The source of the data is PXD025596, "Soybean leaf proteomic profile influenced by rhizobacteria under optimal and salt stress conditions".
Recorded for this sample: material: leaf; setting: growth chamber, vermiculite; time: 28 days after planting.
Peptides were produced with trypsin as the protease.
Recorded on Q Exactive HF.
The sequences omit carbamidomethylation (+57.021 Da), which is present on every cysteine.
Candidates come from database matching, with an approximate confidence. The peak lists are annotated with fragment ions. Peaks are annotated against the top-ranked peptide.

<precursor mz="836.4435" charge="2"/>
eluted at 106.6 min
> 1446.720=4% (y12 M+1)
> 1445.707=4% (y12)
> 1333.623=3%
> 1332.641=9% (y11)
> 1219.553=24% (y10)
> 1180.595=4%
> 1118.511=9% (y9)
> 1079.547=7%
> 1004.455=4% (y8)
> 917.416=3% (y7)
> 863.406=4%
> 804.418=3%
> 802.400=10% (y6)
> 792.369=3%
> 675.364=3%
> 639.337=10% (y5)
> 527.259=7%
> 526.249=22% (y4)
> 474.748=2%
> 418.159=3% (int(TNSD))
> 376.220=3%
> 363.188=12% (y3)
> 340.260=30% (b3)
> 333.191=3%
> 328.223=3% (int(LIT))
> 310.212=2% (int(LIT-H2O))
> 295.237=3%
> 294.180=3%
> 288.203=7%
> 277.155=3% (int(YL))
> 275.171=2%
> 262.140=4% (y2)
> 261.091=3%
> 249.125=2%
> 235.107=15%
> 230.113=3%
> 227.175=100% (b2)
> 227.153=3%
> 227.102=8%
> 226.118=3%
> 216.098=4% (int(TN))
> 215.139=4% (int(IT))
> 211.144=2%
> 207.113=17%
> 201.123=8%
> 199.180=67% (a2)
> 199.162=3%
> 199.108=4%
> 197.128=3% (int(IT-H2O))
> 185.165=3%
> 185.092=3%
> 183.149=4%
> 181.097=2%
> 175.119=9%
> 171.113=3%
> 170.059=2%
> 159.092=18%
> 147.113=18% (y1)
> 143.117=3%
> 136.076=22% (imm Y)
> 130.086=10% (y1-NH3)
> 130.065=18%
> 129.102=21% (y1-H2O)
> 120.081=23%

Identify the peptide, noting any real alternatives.
LLLITNSDYLYTDK
Match confidence: 0.99